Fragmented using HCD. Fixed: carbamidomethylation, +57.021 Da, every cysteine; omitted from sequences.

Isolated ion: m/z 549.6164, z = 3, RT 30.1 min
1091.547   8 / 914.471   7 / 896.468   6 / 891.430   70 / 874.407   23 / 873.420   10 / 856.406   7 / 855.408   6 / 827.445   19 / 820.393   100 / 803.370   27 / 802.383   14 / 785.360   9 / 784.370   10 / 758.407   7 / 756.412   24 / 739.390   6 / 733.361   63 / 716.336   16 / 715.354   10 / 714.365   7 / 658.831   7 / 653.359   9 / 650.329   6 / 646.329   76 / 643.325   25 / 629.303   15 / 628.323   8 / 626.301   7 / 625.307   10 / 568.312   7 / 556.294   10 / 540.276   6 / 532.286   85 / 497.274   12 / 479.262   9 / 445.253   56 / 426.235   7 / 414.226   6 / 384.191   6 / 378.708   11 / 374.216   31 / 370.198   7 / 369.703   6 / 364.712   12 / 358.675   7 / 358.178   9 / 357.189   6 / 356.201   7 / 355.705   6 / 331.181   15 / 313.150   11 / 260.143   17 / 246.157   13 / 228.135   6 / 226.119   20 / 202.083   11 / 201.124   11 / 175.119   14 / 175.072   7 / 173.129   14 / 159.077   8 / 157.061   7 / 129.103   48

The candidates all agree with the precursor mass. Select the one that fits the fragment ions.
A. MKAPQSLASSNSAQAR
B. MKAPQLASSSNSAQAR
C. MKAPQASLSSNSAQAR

Answer: A
The matched b and y ions number 20 for A, 17 for B and 18 for C.

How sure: 95%
Interpreted peaks: [(157.061, "internal-SS-H2O"), (159.077, "internal-AS"), (173.129, "internal-SL-CO"), (175.072, "internal-SS"), (175.119, "y1"), (201.124, "internal-SL"), (202.083, "internal-SN"), (226.119, "internal-PQ"), (246.157, "y2"), (260.143, "b2"), (313.150, "internal-PQS"), (331.181, "b3"), (357.189, "y3-NH3"), (358.178, "y7-H2O 2+"), (358.675, "y7-NH3 2+"), (369.703, "b7-H2O 2+"), (370.198, "b7-NH3 2+"), (374.216, "y3"), (378.708, "b7 2+"), (384.191, "internal-APQS"), (414.226, "b8 2+"), (426.235, "internal-PQSL"), (445.253, "y4"), (497.274, "internal-PQSLA"), (532.286, "y5"), (556.294, "b5"), (626.301, "b6-NH3"), (628.323, "y6-H2O"), (629.303, "y6-NH3"), (643.325, "b6"), (646.329, "y6"), (658.831, "y13 2+"), (715.354, "y7-H2O"), (716.336, "y7-NH3"), (733.361, "y7"), (739.390, "b7-NH3"), (756.412, "b7"), (802.383, "y8-H2O"), (803.370, "y8-NH3"), (820.393, "y8"), (827.445, "b8"), (873.420, "y9-H2O"), (874.407, "y9-NH3"), (891.430, "y9"), (896.468, "b9-H2O"), (914.471, "b9"), (1091.547, "y11")]